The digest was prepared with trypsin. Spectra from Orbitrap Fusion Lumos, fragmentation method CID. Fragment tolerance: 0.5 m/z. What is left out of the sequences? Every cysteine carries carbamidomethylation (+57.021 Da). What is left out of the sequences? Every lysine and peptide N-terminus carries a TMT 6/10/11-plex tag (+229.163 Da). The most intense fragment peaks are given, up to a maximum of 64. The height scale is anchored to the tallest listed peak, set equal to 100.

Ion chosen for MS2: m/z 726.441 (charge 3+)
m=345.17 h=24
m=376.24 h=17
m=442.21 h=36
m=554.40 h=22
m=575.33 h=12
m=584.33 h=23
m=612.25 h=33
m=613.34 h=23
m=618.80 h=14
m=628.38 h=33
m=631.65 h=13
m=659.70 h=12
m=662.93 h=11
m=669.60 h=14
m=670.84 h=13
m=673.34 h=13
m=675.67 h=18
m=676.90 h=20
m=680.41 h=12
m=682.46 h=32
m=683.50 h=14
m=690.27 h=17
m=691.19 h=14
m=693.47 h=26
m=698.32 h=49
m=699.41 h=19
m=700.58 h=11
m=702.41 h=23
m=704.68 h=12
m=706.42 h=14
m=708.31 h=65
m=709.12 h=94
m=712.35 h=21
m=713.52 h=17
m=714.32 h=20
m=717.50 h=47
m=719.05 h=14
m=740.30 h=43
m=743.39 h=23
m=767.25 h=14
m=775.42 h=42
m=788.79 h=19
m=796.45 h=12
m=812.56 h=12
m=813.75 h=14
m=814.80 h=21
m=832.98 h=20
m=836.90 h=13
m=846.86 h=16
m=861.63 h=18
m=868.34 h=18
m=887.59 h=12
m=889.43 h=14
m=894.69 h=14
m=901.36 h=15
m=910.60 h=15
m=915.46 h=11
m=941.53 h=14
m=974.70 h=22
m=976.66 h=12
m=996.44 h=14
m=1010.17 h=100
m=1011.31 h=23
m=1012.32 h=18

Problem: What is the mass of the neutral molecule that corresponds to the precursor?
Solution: In daltons, 2176.301, from (m/z − 1.00728) × 3.

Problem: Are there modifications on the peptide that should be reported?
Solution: No, there is none to report.

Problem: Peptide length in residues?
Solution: 13 residues.

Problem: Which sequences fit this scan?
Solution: AVLDAIEEFVQKK (0.99)

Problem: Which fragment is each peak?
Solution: 376.24 [y1], 861.63 [y3], 618.80 [y6(2+)], 740.30 [y8(2+)], 775.42 [y9(2+)], 832.98 [y10(2+)], 889.43 [y11(2+)], 628.38 [b4], 812.56 [b6], 941.53 [b7]

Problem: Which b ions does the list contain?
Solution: b4, b6 and b7.

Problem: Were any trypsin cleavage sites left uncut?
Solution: 1 missed, following K12.

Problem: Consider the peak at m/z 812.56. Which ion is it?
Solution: m/z 812.56 is identified as b6, representing the first 6 residues (AVLDAI), charge 1+.

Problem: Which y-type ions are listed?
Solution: y1, y3, y6, y8, y9, y10 and y11.